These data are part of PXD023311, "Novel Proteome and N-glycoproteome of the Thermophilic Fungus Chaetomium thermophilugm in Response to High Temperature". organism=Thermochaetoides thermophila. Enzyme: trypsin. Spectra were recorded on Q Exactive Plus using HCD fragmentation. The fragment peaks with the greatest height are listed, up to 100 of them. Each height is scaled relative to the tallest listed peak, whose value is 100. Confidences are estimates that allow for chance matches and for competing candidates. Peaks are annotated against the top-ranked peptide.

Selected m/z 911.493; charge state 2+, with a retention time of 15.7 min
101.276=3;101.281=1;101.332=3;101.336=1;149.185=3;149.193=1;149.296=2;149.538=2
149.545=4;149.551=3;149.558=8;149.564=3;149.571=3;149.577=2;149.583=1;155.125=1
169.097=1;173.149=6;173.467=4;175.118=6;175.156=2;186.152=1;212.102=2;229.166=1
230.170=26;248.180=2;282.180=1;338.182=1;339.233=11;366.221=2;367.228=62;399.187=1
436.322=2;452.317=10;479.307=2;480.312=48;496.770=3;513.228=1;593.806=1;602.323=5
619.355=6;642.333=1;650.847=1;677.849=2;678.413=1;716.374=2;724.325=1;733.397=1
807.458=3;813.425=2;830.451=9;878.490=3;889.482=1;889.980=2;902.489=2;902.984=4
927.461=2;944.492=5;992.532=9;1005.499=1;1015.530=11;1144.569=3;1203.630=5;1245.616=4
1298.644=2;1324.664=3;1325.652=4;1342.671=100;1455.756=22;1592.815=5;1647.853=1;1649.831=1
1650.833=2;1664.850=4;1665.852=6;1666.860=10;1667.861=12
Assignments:
1342.671 y12
367.228 b1
480.312 b2
230.170 tag ion
1455.756 y13
339.233 a1
1015.530 y9
452.317 a2
992.532 b7
830.451 y7
175.118 y1
619.355 y5
1203.630 b9
944.492 y8
602.323 b9²⁺
1245.616 y11
902.984 precursor-NH3²⁺
1325.652 y12-NH3
496.770 b7²⁺
807.458 b5
1144.569 y10
1324.664 y12-H2O
878.490 b6
716.374 y6-NH3
902.489 precursor-H2O²⁺
813.425 y7-NH3
677.849 b11-NH3²⁺
212.102 NP internal
927.461 y8-NH3
169.097 PA internal
593.806 b9-NH3²⁺
678.413 b4
338.182 y2
733.397 y6
513.228 PTEAN internal
650.847 b10²⁺
1647.853 b13
399.187 PTEA internal
282.180 PAL internal
642.333 b10-NH3²⁺
Best hit: (tmt)-HLPTEANPNPALYR
ID confidence: near certain
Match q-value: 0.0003 | From protein: 60S ribosomal protein L20 (CTHT_0056900, G0SCE2) | Protein's organism: Chaetomium thermophilum